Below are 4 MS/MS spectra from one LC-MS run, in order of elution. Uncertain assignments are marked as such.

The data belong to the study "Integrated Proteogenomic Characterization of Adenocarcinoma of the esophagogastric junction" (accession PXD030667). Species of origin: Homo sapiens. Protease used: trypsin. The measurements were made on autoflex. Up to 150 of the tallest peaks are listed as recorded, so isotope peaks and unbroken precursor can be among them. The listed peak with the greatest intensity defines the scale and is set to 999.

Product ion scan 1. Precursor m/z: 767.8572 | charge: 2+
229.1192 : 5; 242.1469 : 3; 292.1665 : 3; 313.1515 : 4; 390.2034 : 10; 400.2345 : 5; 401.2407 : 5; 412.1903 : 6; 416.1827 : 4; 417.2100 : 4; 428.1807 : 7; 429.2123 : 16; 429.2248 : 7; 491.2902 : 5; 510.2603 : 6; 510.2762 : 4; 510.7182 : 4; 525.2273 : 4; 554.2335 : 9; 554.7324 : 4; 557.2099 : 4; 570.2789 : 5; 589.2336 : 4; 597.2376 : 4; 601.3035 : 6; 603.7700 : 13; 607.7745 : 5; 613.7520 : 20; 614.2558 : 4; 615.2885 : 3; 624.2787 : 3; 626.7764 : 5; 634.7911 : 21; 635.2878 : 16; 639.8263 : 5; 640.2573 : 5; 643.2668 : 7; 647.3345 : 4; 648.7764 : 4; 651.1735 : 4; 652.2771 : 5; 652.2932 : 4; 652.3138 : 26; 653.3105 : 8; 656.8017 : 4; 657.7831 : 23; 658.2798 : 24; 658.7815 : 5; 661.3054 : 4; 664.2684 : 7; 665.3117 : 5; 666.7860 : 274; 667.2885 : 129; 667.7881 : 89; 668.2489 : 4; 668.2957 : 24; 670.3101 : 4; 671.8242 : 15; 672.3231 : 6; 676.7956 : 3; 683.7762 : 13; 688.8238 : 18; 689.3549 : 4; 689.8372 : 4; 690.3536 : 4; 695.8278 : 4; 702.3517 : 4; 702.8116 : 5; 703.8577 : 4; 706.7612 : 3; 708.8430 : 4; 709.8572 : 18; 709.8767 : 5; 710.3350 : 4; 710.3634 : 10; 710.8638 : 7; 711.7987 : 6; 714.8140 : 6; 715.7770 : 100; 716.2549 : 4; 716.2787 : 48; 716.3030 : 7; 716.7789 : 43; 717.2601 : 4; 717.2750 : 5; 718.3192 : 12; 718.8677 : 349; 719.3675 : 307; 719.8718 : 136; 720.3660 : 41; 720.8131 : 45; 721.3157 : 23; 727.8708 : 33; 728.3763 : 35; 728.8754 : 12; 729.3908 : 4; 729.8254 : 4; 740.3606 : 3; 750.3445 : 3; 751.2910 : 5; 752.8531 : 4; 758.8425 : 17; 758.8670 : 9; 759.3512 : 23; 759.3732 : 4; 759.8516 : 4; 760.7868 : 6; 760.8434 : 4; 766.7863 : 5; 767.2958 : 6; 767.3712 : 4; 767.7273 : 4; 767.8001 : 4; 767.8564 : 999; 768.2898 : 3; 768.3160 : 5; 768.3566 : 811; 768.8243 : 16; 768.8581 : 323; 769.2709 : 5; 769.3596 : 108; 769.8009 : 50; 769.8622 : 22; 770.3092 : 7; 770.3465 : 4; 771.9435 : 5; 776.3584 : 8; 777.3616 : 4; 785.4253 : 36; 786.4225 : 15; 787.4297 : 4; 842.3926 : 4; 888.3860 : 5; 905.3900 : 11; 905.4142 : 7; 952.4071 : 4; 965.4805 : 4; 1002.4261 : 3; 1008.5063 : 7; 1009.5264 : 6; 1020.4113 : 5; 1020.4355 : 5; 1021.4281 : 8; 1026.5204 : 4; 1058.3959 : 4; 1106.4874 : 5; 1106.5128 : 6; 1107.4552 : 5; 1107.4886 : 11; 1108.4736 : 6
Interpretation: SAGGRPGS[+79.9663]GPQLGTGR, probable, 90%
Bonds covered: 6 of 15; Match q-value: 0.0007; Stretches of unproven order: S1-A2, G3-R5, P6-G7, G9-L12, G13-T14, G15-R16
Peak assignments: 390.20: y4 | 412.19: b5-NH3 | 429.22: b5 | 639.83: y14-H3PO4²⁺ | 652.29: b14²⁺ | 652.31: b8-H3PO4 | 688.82: y14²⁺ | 718.87: precursor-H3PO4²⁺ | 719.37: precursor-H3PO4²⁺+i | 719.87: precursor-H3PO4²⁺+2i | 758.84: precursor-H2O²⁺ | 759.35: precursor-NH3²⁺ | 759.85: precursor-NH3²⁺+i | 767.86: precursor²⁺ | 768.36: precursor²⁺+i | 768.86: precursor²⁺+2i | 769.36: precursor²⁺+3i | 785.43: y8 | 786.42: y8+i | 787.43: y8+2i | 952.41: y9 | 1008.51: y11-H3PO4 | 1106.49: y11

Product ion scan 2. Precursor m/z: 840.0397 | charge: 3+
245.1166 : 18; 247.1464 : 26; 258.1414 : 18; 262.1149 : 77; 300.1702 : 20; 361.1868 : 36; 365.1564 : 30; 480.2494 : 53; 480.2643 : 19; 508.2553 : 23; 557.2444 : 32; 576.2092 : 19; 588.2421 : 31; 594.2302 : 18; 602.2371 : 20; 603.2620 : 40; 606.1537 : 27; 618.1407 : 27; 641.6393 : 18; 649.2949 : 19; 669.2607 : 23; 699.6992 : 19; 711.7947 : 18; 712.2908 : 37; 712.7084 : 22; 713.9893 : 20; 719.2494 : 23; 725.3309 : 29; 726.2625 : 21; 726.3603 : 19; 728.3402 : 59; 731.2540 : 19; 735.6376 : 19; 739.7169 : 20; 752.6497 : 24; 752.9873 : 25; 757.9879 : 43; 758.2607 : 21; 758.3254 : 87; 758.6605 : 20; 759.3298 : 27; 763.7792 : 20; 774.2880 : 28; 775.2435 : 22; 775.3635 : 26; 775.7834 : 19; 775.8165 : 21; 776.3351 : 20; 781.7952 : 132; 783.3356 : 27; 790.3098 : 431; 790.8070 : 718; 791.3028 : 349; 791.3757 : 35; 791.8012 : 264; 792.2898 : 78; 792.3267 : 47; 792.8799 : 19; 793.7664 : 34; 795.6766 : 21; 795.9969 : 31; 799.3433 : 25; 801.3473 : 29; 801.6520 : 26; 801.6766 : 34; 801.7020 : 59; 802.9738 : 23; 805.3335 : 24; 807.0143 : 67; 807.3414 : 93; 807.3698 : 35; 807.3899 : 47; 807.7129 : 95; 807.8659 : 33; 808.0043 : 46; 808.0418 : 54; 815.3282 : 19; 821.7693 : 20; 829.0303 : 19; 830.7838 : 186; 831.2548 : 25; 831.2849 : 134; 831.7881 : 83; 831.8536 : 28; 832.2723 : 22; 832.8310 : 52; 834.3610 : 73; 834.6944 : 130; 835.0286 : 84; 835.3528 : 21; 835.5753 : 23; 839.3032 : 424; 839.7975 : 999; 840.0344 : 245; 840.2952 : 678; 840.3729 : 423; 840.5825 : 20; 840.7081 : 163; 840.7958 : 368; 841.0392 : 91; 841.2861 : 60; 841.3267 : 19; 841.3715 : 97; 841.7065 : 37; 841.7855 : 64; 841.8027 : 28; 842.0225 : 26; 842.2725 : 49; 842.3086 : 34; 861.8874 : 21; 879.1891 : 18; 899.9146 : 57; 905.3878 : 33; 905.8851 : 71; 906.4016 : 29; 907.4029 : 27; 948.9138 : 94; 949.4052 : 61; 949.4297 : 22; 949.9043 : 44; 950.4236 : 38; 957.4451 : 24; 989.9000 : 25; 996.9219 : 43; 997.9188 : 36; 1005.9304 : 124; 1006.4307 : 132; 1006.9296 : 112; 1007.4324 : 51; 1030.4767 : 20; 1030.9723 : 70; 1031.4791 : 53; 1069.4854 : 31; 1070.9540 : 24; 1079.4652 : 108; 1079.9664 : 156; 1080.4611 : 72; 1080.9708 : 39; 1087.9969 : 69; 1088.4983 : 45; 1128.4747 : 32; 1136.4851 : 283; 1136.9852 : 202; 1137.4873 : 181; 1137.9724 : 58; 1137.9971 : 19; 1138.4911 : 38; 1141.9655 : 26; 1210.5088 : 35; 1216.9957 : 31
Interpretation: VFNFNSSSTSHSSLKS[+79.9663]PSHMEK, likely, 75% or VFNFNSSSTSHSS[+79.9663]LKSPSHMEK, unlikely, 5%
The fragments leave the site open.
Peak assignments for the leading candidate: 247.15: b2 | 258.14: y2-H2O | 361.19: b3 | 508.26: b4 | 728.34: y6 | 807.01: y21³⁺ | 807.34: y21³⁺+i | 807.39: precursor-H3PO4³⁺ | 834.36: precursor-NH3³⁺ | 834.69: precursor-NH3³⁺+i | 835.03: precursor-NH3³⁺+2i | 840.03: precursor³⁺ | 840.37: precursor³⁺+i | 840.71: precursor³⁺+2i | 841.04: precursor³⁺+3i | 861.89: y15²⁺ | 899.91: y17-H3PO4²⁺ | 905.39: y16²⁺ | 905.89: y16²⁺+i | 948.91: y17²⁺ | 996.92: y18-H2O²⁺ | 1005.93: y18²⁺ | 1006.43: y18²⁺+i | 1006.93: y18²⁺+2i | 1007.43: y18²⁺+3i | 1030.48: y19-H3PO4²⁺ | 1070.95: y19-NH3²⁺ | 1079.47: y19²⁺ | 1079.97: y19²⁺+i | 1080.46: y19²⁺+2i | 1080.97: y19²⁺+3i | 1136.49: y20²⁺ | 1136.99: y20²⁺+i | 1137.49: y20²⁺+2i | 1138.00: y20²⁺+3i

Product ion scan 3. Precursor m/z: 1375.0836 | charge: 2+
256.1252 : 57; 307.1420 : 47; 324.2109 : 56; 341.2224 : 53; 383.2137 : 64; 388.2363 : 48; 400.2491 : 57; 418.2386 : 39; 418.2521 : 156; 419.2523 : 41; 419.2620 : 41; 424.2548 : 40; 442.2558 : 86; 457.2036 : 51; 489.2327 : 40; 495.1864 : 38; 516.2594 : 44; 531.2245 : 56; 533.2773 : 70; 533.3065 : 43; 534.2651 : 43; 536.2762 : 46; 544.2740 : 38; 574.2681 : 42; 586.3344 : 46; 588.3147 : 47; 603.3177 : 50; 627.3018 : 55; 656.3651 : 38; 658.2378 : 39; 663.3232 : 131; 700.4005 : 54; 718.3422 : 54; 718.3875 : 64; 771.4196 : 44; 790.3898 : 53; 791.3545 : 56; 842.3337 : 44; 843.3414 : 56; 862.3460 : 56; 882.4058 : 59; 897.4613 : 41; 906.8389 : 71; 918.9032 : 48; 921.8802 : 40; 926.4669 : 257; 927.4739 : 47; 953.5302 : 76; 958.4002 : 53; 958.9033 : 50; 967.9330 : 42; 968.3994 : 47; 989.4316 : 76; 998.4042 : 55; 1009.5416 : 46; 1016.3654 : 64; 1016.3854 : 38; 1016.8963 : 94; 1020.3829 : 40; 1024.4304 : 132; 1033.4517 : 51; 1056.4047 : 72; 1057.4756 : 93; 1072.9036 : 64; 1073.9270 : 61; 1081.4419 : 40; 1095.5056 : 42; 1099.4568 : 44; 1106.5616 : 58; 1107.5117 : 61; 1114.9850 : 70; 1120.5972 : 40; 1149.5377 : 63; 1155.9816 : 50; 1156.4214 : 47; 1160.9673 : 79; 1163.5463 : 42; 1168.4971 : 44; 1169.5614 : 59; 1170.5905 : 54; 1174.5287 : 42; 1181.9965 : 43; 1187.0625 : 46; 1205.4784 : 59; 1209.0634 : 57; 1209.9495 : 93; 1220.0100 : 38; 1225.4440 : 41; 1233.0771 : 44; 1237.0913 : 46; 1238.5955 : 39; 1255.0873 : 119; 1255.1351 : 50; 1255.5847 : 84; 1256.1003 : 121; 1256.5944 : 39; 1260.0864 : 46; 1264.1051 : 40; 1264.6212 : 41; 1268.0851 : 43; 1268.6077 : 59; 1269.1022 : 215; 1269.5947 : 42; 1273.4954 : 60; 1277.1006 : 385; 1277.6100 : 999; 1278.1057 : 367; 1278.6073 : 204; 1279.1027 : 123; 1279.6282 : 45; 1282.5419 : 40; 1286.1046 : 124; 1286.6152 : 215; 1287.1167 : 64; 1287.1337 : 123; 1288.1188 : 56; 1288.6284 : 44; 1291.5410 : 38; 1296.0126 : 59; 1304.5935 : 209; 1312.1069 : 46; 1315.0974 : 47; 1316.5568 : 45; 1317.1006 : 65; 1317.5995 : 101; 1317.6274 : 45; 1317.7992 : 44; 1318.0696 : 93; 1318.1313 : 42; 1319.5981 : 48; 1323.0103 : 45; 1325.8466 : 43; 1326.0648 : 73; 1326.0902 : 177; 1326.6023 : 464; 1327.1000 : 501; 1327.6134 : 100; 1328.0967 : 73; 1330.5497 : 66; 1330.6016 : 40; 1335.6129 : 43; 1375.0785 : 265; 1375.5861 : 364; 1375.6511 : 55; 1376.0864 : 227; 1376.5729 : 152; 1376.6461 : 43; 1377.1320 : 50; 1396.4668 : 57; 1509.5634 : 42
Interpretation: VQLTYLPHGC[+57.0215]PKTS[+79.9663]S[+79.9663]EEEDSRR, likely, 70% or VQLTYLPHGC[+57.0215]PKT[+79.9663]SS[+79.9663]EEEDSRR, unlikely, 10% or VQLTYLPHGC[+57.0215]PKT[+79.9663]S[+79.9663]SEEEDSRR, unlikely, 5%
The fragments leave the site open.
Peak assignments for the leading candidate: 341.22: b3 | 400.25: y3-H2O | 418.25: y3 | 419.25: y3+i | 424.25: b4-H2O | 442.26: b4 | 516.26: y4-NH3 | 533.28: y4 | 700.40: b6-H2O | 791.35: y6 | 989.43: y8-H3PO4 | 1009.54: b9 | 1016.37: y16²⁺ | 1072.90: y17²⁺ | 1155.98: y19-H3PO4²⁺ | 1156.42: y9-H3PO4 | 1160.97: b20-H3PO4²⁺ | 1169.56: b10 | 1316.56: y21-H2O²⁺ | 1326.09: precursor-H3PO4²⁺ | 1326.60: precursor-H3PO4²⁺+i | 1327.10: precursor-H3PO4²⁺+2i | 1375.08: precursor²⁺ | 1375.59: precursor²⁺+i | 1376.09: precursor²⁺+2i

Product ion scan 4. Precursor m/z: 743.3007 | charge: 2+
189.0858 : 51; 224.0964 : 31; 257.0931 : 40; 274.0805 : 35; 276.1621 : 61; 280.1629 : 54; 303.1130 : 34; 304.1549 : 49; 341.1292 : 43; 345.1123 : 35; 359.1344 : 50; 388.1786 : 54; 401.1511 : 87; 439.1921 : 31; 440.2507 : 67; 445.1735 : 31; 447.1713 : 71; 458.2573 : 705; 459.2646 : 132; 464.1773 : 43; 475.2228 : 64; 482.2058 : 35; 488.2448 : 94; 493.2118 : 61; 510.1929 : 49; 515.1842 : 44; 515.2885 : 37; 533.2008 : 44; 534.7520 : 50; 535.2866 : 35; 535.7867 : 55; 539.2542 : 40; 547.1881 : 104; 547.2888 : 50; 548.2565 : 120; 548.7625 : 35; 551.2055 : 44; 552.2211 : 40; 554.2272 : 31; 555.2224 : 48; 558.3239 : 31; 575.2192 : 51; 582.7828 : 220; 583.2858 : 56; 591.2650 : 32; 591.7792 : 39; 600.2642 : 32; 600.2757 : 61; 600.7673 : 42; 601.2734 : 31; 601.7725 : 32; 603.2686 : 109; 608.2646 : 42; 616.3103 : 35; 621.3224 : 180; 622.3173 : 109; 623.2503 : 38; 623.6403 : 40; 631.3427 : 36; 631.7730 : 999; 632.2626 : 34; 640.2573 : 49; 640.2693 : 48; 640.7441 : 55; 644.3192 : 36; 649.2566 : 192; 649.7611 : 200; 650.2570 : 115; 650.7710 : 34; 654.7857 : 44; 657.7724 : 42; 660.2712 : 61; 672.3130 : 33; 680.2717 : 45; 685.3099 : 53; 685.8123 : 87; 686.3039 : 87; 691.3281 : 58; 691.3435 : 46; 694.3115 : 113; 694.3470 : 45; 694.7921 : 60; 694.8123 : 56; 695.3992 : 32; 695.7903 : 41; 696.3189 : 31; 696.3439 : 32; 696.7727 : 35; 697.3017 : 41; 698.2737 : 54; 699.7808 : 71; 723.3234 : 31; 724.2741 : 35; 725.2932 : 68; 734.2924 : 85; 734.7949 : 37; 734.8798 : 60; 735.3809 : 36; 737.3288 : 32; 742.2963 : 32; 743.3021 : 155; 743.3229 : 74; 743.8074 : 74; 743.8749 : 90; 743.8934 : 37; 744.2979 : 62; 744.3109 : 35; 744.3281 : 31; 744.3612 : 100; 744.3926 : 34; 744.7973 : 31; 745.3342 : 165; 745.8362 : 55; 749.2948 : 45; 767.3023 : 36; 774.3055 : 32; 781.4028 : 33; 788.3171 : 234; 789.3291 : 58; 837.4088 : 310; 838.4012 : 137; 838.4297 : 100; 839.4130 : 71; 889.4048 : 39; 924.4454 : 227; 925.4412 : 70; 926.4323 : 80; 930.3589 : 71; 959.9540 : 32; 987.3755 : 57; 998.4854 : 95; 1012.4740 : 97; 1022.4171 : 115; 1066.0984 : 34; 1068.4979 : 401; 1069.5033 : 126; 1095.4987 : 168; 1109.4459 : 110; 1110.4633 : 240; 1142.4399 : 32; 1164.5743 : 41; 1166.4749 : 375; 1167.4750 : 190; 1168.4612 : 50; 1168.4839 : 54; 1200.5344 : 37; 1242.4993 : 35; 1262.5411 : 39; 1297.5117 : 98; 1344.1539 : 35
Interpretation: STMGSSFS[+79.9663]YPDVK, confident, 99%
Bonds covered: 9 of 12; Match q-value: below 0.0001; Stretches of unproven order: P10-K13
Peak assignments: 189.09: b2 | 359.13: b4-H2O | 440.25: y4-H2O | 458.26: y4 | 459.26: y4+i | 464.18: b5 | 533.20: b6-H2O | 534.75: y10-H3PO4²⁺ | 551.21: b6 | 555.22: y9²⁺ | 575.22: y10-NH3²⁺ | 600.28: y11-H3PO4²⁺ | 621.32: y5 | 640.26: y11-H2O²⁺ | 640.74: y11-NH3²⁺ | 649.26: y11²⁺ | 649.76: y11²⁺+i | 650.26: y11²⁺+2i | 680.27: b7-H2O | 694.31: precursor-H3PO4²⁺ | 694.81: precursor-H3PO4²⁺+i | 698.27: b7 | 699.78: y12²⁺ | 734.29: precursor-H2O²⁺ | 734.79: precursor-H2O²⁺+i | 767.30: b8-H3PO4 | 788.32: y6 | 837.41: y7-H3PO4 | 924.45: y8-H3PO4 | 925.44: y8-H3PO4+i | 930.36: b9-H3PO4 | 1022.42: y8 | 1068.50: y10-H3PO4 | 1069.50: y10-H3PO4+i | 1109.45: y9 | 1142.44: b11-H3PO4 | 1166.47: y10 | 1167.48: y10+i | 1168.48: y10+2i | 1297.51: y11